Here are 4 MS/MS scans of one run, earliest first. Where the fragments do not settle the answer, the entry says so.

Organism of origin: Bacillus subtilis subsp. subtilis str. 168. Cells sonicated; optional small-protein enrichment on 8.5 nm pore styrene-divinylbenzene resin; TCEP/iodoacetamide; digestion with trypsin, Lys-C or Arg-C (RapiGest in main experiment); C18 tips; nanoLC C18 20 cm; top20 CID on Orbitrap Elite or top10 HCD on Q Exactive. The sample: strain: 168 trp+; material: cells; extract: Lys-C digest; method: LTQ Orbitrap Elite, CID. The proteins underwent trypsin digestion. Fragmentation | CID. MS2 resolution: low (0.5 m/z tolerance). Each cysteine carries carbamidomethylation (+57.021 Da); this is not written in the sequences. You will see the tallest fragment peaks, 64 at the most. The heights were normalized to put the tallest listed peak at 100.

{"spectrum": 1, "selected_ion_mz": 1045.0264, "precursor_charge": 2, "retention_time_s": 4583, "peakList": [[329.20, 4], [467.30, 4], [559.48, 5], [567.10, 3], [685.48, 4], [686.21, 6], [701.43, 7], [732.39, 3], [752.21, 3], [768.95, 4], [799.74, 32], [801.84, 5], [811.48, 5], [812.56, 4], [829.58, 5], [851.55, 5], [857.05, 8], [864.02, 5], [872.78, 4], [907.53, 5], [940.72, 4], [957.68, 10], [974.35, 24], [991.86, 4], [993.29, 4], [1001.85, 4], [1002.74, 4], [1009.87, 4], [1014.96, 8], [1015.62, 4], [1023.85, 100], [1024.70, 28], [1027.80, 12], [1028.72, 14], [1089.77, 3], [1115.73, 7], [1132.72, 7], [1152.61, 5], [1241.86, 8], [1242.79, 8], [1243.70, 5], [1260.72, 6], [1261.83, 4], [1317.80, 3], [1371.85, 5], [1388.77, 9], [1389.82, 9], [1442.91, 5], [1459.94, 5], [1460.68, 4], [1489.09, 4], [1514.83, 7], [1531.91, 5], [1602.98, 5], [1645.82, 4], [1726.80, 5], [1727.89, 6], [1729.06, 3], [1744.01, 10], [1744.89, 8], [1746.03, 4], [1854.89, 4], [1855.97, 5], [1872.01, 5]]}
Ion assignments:
  559.48 y5
  701.43 y7 +AA
  829.58 y8 +Q
  957.68 y10 +GA
  1241.86 y13 +GAR
  685.48 y14++ +Q
  799.74 y16++ +VE
  857.05 y17++ +D
  974.35 y19++ +SF
  1132.72 b10
  1260.72 b12 +GA
  1388.77 b13 +Q
  1459.94 b14 +A
  1744.01 b17 +ANV
  1872.01 b18 +Q
  940.72 y10-NH3
  1115.73 b10-NH3
  1371.85 b13-NH3
  1442.91 b14-NH3
  1261.83 b12 13C
  1389.82 b13 13C
  1744.89 b17 13C
Matches:
1. (+43.01)-VSFDVEQGARGAQAANVQKA (85%)
Calculated mass: 2088.0348 Da
Matched intensity: 37%
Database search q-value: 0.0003
Taxon: Bacillus subtilis
Stretches of unproven order: S2-F3, V5-E6, G8-R10, G11-A12, N16-V17, K19-A20

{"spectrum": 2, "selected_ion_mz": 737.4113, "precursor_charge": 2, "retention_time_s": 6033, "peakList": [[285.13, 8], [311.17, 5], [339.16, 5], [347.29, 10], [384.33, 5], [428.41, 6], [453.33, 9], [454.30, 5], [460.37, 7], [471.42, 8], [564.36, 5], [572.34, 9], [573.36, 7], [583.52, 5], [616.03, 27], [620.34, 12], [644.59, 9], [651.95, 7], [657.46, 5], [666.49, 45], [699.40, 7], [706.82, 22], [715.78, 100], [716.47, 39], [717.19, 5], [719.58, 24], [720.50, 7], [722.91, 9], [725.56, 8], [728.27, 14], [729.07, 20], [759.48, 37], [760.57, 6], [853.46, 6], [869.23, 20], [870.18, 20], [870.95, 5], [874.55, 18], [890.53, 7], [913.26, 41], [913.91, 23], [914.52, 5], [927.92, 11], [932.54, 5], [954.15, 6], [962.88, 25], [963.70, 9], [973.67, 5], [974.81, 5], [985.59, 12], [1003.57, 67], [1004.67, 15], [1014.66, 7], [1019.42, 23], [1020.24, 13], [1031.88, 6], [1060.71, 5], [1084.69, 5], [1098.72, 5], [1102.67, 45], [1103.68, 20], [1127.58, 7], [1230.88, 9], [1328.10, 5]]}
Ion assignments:
  347.29 y3 +LSK
  460.37 y4 +I
  644.59 y6 +AL
  759.48 y7 +D
  874.55 y8 +D
  1003.57 y9 +E
  1102.67 y10 +V
  1230.88 y11 +K
  616.03 y11++
  666.49 y12++ +T
  471.42 b4
  1014.66 b9
  1127.58 b10 +I
  564.36 b10++
  985.59 y9-H2O
  1084.69 y10-H2O
  657.46 y12-H2O++
  453.33 b4-H2O
  572.34 a5
  728.27 p-H2O++
  760.57 y7 13C
  1004.67 y9 13C
  1103.68 y10 13C
Matches:
1. (+43.01)-VTKVEDDALILSK (85%)
Calculated mass: 1472.8086 Da
Matched intensity: 42%
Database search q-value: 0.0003
Taxon: Bacillus subtilis
Stretches of unproven order: A8-L9, L11-K13

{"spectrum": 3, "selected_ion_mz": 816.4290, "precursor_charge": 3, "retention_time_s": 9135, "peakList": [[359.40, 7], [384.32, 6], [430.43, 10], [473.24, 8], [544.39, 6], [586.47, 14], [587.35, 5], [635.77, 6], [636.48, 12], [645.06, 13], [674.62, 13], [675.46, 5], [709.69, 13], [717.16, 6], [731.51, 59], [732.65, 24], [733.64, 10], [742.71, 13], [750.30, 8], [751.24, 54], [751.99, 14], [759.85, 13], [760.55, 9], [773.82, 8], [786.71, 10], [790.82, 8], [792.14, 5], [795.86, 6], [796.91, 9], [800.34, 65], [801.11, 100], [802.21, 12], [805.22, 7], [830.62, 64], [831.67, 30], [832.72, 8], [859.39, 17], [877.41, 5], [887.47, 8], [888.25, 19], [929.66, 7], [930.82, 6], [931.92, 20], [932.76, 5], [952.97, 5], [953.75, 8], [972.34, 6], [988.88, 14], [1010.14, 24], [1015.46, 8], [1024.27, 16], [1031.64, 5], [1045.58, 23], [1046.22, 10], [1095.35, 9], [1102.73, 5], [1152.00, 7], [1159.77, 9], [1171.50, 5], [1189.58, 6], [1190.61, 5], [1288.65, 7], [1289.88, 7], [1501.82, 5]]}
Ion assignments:
  359.40 y3 +VLK
  430.43 y4 +A
  674.62 y6 +ML
  731.51 y7 +G
  830.62 y8 +V
  1159.77 y11 +ETV
  931.92 y17++
  473.24 b5
  586.47 b6 +I
  1102.73 b10
  1189.58 b11 +S
  1288.65 b12 +V
  645.06 b12++
  709.69 b13++ +E
  759.85 b14++ +T
  859.39 b16++ +VV
  887.47 b17++ +G
  952.97 b18++ +M
  742.71 y14-H2O++
  384.32 b4-H2O
  751.24 b14-H2O++ or y14++
  800.34 y15-H2O++ or b15-H2O++
  587.35 b6 13C
  675.46 y6 13C
  732.65 y7 13C
  1190.61 b11 13C
Matches:
1. (+43.01)-GETAAIMNDRSVETVVGMLAVLK (80%)

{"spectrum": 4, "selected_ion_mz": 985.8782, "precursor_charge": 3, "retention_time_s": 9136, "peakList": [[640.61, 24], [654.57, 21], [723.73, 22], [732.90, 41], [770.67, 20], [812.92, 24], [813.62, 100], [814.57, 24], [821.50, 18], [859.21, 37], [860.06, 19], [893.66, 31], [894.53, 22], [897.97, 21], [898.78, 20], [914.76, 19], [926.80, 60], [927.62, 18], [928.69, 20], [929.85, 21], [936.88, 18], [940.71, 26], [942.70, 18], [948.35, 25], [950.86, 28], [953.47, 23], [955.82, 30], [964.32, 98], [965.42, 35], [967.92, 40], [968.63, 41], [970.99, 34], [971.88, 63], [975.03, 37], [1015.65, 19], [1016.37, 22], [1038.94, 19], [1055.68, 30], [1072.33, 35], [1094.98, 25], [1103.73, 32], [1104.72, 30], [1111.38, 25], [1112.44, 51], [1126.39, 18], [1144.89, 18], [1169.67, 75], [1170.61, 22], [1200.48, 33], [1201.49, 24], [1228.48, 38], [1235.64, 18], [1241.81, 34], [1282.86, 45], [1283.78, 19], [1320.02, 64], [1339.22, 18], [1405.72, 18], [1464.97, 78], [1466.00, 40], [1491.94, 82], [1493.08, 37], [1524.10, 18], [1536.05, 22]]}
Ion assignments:
  813.62 y7
  926.80 y8 +L
  1055.68 y9 +E
  1169.67 y10 +N
  1464.97 y13 +PVV
  732.90 y13++
  1536.05 y14 +A
  940.71 b8
  1103.73 b9 +Y
  654.57 b11++ +GF
  1491.94 b13 +LA
  1015.65 b18++
  1072.33 b19++ +L
  1241.81 b22++ +PIE
  1320.02 b24++ +GV
  814.57 y7 13C
  927.62 y8 13C
  1170.61 y10 13C
  1466.00 y13 13C
  1493.08 b13 13C
Matches:
1. EEAERLVIYGFLAPVVNELPIEGVK(+43.01)K (90%)
Calculated mass: 2954.6117 Da
Matched intensity: 41%
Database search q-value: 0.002
Taxon: Bacillus subtilis
Stretches of unproven order: E1-I8, G10-F11, P14-V16, P20-E22, G23-V24, K25-K26